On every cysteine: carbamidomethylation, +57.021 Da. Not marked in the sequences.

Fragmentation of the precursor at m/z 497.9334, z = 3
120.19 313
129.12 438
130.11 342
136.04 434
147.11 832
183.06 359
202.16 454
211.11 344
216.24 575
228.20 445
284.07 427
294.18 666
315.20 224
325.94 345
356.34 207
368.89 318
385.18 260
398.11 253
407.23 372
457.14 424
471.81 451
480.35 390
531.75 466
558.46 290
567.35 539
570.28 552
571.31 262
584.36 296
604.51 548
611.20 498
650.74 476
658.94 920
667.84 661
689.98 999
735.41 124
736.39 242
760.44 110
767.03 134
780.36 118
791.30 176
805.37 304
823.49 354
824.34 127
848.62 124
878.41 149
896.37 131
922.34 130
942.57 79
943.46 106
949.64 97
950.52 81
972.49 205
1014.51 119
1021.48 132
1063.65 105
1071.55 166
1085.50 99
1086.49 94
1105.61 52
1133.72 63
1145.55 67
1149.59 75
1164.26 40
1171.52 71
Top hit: LGLHEEGSVYIFK (confident)
PTMs: none; Precursor error: +1.0 ppm; Explained intensity: 39%; Organism: Danio rerio; Order taken from the database: G2-L3, E6-G7
Peak labels:
120.19 → F immonium
129.12 → y1-H2O
136.04 → Y immonium
147.11 → y1
211.11 → b4++
284.07 → b3
294.18 → y2
368.89 → b7++
407.23 → y3
471.81 → y8++
570.28 → y4
571.31 → y4 isotope
689.98 → y12++
736.39 → b7
823.49 → b8
824.34 → b8 isotope
922.34 → b9
942.57 → y8
1071.55 → y9
1085.50 → b10

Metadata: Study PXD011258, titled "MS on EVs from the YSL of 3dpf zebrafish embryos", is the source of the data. The material is from Danio rerio. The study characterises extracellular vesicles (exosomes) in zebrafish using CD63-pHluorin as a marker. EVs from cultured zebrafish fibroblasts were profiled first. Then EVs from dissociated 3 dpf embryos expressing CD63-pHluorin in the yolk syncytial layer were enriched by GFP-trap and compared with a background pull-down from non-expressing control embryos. The sample: material: extracellular vesicles. Proteolytic enzyme: trypsin. Acquired on LTQ Orbitrap with HCD. Fragment m/z values are accurate only to about 0.5.